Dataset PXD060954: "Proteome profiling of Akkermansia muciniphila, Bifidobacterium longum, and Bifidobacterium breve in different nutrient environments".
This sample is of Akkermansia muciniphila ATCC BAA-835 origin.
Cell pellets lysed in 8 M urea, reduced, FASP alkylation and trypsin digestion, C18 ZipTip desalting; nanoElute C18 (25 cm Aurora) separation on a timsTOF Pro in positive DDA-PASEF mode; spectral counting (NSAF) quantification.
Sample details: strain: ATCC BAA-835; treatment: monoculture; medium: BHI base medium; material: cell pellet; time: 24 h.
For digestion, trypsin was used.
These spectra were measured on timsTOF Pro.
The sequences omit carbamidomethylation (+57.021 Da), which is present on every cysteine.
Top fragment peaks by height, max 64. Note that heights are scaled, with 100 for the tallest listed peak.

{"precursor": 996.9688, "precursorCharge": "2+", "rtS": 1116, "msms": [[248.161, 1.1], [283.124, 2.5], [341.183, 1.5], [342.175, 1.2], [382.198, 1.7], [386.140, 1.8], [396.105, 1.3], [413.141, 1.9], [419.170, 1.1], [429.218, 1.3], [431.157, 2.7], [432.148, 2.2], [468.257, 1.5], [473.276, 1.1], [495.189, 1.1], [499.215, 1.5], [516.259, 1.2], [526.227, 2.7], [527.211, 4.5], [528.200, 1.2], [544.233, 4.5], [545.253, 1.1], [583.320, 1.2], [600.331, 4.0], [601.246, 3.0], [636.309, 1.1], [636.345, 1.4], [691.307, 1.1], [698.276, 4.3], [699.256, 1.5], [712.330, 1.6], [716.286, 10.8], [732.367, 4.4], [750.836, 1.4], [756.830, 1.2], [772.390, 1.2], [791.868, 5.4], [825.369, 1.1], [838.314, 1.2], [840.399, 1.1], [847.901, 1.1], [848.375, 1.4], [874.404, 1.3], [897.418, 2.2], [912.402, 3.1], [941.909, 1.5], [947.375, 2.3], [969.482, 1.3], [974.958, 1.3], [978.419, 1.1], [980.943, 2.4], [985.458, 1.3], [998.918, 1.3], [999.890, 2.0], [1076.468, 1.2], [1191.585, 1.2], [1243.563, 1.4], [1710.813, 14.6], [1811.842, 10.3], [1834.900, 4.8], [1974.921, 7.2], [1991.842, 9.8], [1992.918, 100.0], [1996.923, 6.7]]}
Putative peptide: GGNSDLGDPVYSVGHGVVTY [99%]
Modified residues: none; Molecular formula: C87H129N23O31; Bonds covered: 10 of 19; Observed mass: 1991.923 Da; Specificity: one end was not made by the enzyme; Order not shown by the fragments: G1-D5, P9-V10, Y11-V13, G14-G16
Peak assignments:
y2 +TY: 283.124
y3 +V: 382.198
y7: 732.367
b5: 431.157
b6 +L: 544.233
b7 +G: 601.246
b8 +D: 716.286
b10 +PV: 912.402
b16^2: 756.830
b18 +VV: 1710.813
b19 +T: 1811.842
b5-H2O: 413.141
b6-H2O: 526.227
b6-NH3: 527.211
b8-H2O: 698.276
b8-NH3: 699.256
b13-H2O: 1243.563
b19-H2O^2: 897.418
prec: 1992.918